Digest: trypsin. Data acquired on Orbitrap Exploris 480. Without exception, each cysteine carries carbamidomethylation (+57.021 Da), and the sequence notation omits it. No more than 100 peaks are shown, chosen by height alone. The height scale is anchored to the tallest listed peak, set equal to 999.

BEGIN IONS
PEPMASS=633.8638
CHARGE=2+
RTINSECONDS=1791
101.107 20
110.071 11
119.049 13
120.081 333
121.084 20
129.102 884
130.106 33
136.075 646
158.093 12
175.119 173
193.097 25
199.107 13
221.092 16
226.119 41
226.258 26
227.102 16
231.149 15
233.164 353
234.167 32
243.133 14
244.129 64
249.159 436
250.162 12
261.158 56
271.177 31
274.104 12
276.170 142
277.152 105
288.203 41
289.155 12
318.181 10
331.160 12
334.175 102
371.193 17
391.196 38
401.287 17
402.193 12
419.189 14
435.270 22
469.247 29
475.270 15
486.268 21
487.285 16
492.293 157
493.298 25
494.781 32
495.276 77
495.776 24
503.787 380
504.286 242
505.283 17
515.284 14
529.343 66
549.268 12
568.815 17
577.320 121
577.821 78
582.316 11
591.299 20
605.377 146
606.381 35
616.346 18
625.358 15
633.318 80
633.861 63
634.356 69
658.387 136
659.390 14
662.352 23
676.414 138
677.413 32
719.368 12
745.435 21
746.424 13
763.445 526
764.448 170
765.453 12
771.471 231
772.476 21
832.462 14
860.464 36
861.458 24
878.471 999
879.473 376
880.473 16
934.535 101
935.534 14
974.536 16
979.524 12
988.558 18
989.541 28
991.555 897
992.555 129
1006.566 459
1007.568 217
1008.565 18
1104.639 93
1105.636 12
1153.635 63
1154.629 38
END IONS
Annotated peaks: y1 = 175.119, y2 = 288.203, y3 = 435.270, y4 = 492.293, y5 = 605.377, y6 = 676.414, y7 = 763.445, y8 = 878.471, y9 = 1006.566, y9²⁺ = 503.787, y10 = 1153.635, y10²⁺ = 577.320, b2 = 261.158, b6 = 662.352, b8 = 832.462, b9 = 979.524, y1-NH3 = 158.093, y2-NH3 = 271.177, y4-NH3 = 475.270, y7-H2O = 745.435, y7-NH3 = 746.424, y8-H2O = 860.464, y9-H2O = 988.558, y9-NH3 = 989.541, y9-H2O²⁺ = 494.781, y9-NH3²⁺ = 495.276, b4-H2O = 486.268, a2 = 233.164, a6 = 634.356, precursor²⁺ = 633.861, internal-KD = 244.129, internal-DSA = 274.104, internal-FK = 276.170, internal-LGF = 318.181, internal-KDS = 331.160, internal-FKD = 391.196, immonium K = 101.107, immonium F = 120.081, immonium F 13C = 121.084, a2 13C = 234.167, y4 13C = 493.298, y9-NH3²⁺ 13C = 495.776, y9²⁺ 13C = 504.286, y10²⁺ 13C = 577.821, y5 13C = 606.381, y6 13C = 677.413, y7 13C = 764.448, y7 13C2 = 765.453, y8 13C = 879.473, y8 13C2 = 880.473, y9 13C = 1007.568, y9 13C2 = 1008.565, y10 13C = 1154.629
Match: LFKDSALGFLR, probability 0.99
Molecular formula: C60H95N15O15; Calculated monoisotopic mass: 1265.7132 Da; Precursor mass error: -0.1 ppm; Share of listed intensity explained: 58%; Cleavages seen: 10 of 10; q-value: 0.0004; Observed mass: 1265.713 Da